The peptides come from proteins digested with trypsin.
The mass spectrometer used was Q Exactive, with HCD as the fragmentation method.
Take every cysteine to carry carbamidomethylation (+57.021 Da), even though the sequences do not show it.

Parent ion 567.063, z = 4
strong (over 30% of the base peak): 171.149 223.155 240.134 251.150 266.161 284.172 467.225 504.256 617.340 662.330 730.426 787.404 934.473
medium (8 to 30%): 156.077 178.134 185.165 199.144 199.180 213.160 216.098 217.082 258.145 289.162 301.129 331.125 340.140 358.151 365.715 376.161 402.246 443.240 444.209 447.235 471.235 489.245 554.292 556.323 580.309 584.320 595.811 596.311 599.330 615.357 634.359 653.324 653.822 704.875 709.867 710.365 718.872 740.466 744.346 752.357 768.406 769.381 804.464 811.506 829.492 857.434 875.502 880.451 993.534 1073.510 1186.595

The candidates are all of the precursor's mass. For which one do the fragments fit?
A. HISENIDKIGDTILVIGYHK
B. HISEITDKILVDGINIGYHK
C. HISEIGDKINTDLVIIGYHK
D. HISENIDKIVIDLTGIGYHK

Choice C, HISEIGDKINTDLVIIGYHK.

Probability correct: 99%
Assigned peaks: y2 (284.172) | y3 (447.235) | y4 (504.256) | y5 (617.340) | y6 (730.426) | y6²⁺ (365.715) | y7 (829.492) | b2 (251.150) | b4 (467.225) | b5 (580.309) | b7 (752.357) | b8 (880.451) | b9 (993.534) | b10²⁺ (554.292) | b12²⁺ (662.330) | b13²⁺ (718.872) | b14²⁺ (768.406) | y2-H2O (266.161) | b11-H2O²⁺ (595.811) | b12-H2O²⁺ (653.324) | b12-NH3²⁺ (653.822) | b13-H2O²⁺ (709.867) | b13-NH3²⁺ (710.365) | a2 (223.155) | internal LV-CO (185.165) | internal LV (213.160) | internal NT (216.098) | internal SE (217.082) | internal YH (301.129) | internal NTD (331.125) | internal GYH (358.151) | internal INTD (444.209) | internal IGYH (471.235) | b11-H2O²⁺ 13C (596.311)
Likely co-fragmented peptide: VVFGDNVLGGR (2+), giving b2 (199.144) | y3 (289.162) | y4 (402.246) | y6 (615.357) | y8 (787.404) | y9 (934.473)